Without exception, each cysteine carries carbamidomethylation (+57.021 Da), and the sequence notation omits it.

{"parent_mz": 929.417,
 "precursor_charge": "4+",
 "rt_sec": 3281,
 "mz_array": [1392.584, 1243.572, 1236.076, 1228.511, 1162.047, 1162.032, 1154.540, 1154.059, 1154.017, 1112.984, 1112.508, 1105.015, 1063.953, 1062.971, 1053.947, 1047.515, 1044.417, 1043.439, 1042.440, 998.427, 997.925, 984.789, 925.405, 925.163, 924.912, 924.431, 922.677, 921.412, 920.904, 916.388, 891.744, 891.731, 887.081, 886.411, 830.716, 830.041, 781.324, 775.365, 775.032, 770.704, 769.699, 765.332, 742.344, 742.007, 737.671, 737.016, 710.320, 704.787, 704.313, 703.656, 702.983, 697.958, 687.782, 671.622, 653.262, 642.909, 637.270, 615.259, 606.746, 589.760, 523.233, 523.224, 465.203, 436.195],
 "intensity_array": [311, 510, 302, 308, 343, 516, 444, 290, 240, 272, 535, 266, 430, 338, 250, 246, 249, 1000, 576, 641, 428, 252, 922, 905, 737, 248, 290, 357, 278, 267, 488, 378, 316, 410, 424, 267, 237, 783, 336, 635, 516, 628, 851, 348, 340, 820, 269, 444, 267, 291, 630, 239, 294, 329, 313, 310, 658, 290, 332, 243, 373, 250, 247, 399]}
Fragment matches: [(436.195, "y3"), (523.233, "y4"), (637.270, "y5"), (765.332, "y6"), (1042.440, "y8"), (1228.511, "y9"), (1062.971, "b20^2"), (1112.508, "b21^2"), (742.007, "b21^3"), (1162.032, "b22^2"), (775.032, "b22^3"), (1243.572, "b23^2"), (687.782, "y10-17^2"), (886.411, "y14-18^2"), (1053.947, "b20-18^2"), (924.912, "parent-17^4"), (742.344, "b21^3 M+1"), (775.365, "b22^3 M+1"), (925.163, "parent-17^4 M+1"), (1043.439, "y8 M+1")]
Candidate: M[Oxidation]YFLTAHHCGMGTASTAASIVVYWNYQNSTCR isolated at M+1
ID confidence: leaning
Measured neutral mass: 3713.639 Da (M+1 peak)

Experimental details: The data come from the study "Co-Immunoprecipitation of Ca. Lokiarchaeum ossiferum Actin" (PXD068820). The sample material stems from Candidatus Lokiarchaeum ossiferum. Experimental condition: material: formaldehyde-crosslinked cell lysate; treatment: anti-Lokiactin antibody pull-down; extract: immunoprecipitation, on-bead digest. The peptides come from proteins digested with trypsin. MS/MS acquired on timsTOF HT.